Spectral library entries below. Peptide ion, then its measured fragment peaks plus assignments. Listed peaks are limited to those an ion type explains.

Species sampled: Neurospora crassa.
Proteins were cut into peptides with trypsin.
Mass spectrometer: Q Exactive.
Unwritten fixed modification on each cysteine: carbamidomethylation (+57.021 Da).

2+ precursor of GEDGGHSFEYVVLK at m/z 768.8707
1) 102.055 : 74 = E immonium
2) 110.072 : 413 = H immonium
3) 120.081 : 230 = F immonium
4) 129.102 : 996 = y1-18
5) 130.086 : 665 = y1-17
6) 136.076 : 525 = Y immonium
7) 147.113 : 999 = y1
8) 159.076 : 174 = a2
9) 185.165 : 198 = VL-28 internal
10) 187.071 : 166 = b2
11) 213.159 : 134 = VL internal
12) 235.108 : 108 = SF internal
13) 242.186 : 152 = y2-18
14) 252.108 : 80 = GGH internal
15) 260.197 : 703 = y2
16) 339.140 : 81 = GGHS internal
17) 359.265 : 284 = y3
18) 458.333 : 82 = y4
19) 525.207 : 220 = a6
20) 535.190 : 88 = b6-18
21) 540.204 : 98 = b10^2
22) 553.197 : 257 = b6
23) 561.300 : 82 = y9^2
24) 618.319 : 75 = y11^2
25) 640.227 : 172 = b7
26) 787.299 : 135 = b8
27) 897.500 : 79 = y7
28) 898.325 : 74 = b9-18
29) 916.343 : 377 = b9
30) 984.533 : 181 = y8
31) 1061.387 : 129 = b10-18
32) 1079.405 : 574 = b10
33) 1160.472 : 134 = b11-18
34) 1178.469 : 457 = b11
35) 1277.543 : 172 = b12
Reliability: 0.99

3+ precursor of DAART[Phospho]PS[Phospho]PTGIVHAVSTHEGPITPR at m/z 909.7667
1) 102.056 : 121 = E immonium
2) 110.072 : 999 = H immonium
3) 175.119 : 423 = y1
4) 249.124 : 106 = b5-98^2
5) 272.172 : 212 = y2
6) 284.125 : 103 = EGP internal
7) 497.248 : 516 = b5-98
8) 595.225 : 113 = b5
9) 632.838 : 106 = y12^2
10) 640.381 : 320 = y6
11) 683.323 : 138 = b13-98^2
12) 701.368 : 216 = y13^2
13) 761.300 : 111 = b7-98
14) 769.420 : 157 = y7
15) 906.474 : 150 = y8
16) 934.995 : 100 = y18^2
17) 1007.526 : 142 = y9
18) 1094.559 : 337 = y10
19) 1193.628 : 234 = y11
20) 1264.667 : 207 = y12
Reliability: 0.90

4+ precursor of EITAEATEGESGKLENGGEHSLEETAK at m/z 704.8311
1) 102.055 : 186 = a1
2) 110.071 : 184 = H immonium
3) 129.102 : 544 = y1-18
4) 130.086 : 162 = y1-17
5) 145.097 : 427 = TA-28 internal
6) 147.113 : 196 = y1
7) 155.081 : 118 = TA-18 internal
8) 173.092 : 529 = TA internal
9) 186.124 : 94 = GK internal
10) 187.071 : 64 = EG internal
11) 201.087 : 243 = AE internal
12) 201.123 : 64 = y2-17
13) 203.102 : 67 = TE-28 internal
14) 215.139 : 999 = a2
15) 218.150 : 104 = y2
16) 225.123 : 135 = b2-18
17) 231.098 : 89 = TE internal
18) 243.134 : 172 = b2
19) 284.123 : 142 = TAE-18 internal
20) 302.134 : 230 = TAE internal
21) 319.197 : 123 = y3
22) 326.171 : 407 = b3-18
23) 397.209 : 75 = b4-18
24) 448.239 : 105 = y4
25) 457.730 : 70 = y8^2
26) 577.281 : 61 = y5
27) 690.364 : 84 = y6
28) 734.670 : 63 = y21^3
29) 757.354 : 73 = y14^2
30) 777.399 : 181 = y7
31) 849.917 : 93 = y16^2
32) 893.432 : 157 = y17^2
33) 914.454 : 97 = y8
34) 977.955 : 103 = y19-17^2
35) 986.468 : 253 = y19^2
36) 1042.470 : 78 = y20-17^2
37) 1050.981 : 65 = y20^2
38) 1101.492 : 77 = y21^2
39) 1157.529 : 67 = y11
40) 1271.586 : 94 = y12
41) 1400.603 : 67 = y13
Reliability: 0.99

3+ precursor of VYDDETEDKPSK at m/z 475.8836
1) 102.055 : 196 = E immonium
2) 129.102 : 589 = y1-18
3) 130.086 : 93 = y1-17
4) 136.076 : 999 = Y immonium
5) 147.113 : 113 = y1
6) 234.145 : 56 = y2
7) 235.144 : 275 = a2
8) 331.197 : 280 = y3
9) 346.124 : 69 = DET internal
10) 394.124 : 75 = YDD internal
11) 458.221 : 57 = y8-18^2
12) 459.291 : 104 = y4
13) 574.322 : 78 = y5
14) 582.254 : 32 = y10^2
15) 703.360 : 84 = y6
16) 804.405 : 162 = y7
Reliability: 0.99